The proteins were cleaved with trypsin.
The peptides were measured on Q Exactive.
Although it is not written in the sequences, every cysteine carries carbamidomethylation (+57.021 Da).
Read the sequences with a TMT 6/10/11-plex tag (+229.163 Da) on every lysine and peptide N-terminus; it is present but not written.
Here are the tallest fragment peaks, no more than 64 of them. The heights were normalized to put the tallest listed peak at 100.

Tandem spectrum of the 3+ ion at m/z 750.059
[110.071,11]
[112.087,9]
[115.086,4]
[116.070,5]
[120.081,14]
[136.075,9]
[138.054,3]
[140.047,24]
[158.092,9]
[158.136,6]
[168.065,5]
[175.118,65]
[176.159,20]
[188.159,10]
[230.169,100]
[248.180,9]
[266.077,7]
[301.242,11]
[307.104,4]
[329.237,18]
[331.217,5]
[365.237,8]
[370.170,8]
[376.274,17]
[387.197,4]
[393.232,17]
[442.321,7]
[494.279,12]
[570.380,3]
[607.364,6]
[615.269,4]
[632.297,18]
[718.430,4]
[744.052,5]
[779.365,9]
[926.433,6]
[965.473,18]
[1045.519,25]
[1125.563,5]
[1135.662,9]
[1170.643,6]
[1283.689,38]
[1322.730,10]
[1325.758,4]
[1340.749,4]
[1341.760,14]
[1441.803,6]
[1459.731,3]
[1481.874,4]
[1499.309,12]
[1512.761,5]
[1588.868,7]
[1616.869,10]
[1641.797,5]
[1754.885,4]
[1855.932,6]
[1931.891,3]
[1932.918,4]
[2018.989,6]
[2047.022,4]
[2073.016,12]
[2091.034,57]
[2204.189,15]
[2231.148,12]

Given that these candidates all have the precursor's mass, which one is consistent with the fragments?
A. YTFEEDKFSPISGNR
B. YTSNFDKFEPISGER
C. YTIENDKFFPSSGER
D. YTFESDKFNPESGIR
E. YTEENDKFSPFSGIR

Option C: YTIENDKFFPSSGER.

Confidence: very strong
Fragment assignments: 112.087 immonium R-NH3; 120.081 immonium F; 136.075 immonium Y; 158.092 y1-NH3; 175.118 y1; 230.169 tag ion; 365.237 a1; 393.232 b1; 494.279 b2; 607.364 b3; 615.269 y6-NH3; 632.297 y6; 744.052 parent-H2O³⁺; 779.365 y7; 926.433 y8; 965.473 b6; 1283.689 y9; 1322.730 b7; 1512.761 y11; 1588.868 a9; 1616.869 b9; 1641.797 y12; 1754.885 y13; 1855.932 y14